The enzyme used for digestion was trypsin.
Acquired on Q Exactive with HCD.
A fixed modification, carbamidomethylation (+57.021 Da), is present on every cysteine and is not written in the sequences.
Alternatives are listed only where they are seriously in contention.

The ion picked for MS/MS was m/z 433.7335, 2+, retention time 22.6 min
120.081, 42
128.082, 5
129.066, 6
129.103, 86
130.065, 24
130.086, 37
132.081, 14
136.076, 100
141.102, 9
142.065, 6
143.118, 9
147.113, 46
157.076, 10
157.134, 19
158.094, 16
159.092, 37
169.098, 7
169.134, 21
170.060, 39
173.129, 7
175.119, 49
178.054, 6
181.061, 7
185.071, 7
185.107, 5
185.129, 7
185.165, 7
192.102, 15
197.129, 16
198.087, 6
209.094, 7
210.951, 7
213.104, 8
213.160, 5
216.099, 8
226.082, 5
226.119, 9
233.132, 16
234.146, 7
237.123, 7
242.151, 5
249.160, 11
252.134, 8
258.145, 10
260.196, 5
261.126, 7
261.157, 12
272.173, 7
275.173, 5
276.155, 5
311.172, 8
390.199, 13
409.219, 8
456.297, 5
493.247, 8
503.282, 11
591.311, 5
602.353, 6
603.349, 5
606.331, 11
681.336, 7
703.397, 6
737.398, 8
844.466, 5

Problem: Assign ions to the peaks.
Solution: 136.08 [imm. Y], 129.10 [y1-H2O], 147.11 [y1], 130.09 [y1-NH3], 390.20 [y3], 503.28 [y4], 258.15 [y2-H2O], 237.12 [a2], 703.40 [y6], 602.35 [y5], 591.31 [b5], 276.16 [y2]

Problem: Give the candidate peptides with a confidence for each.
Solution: YTVLNEK - firm, 99%

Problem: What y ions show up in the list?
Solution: y1, y2, y3, y4, y5 and y6.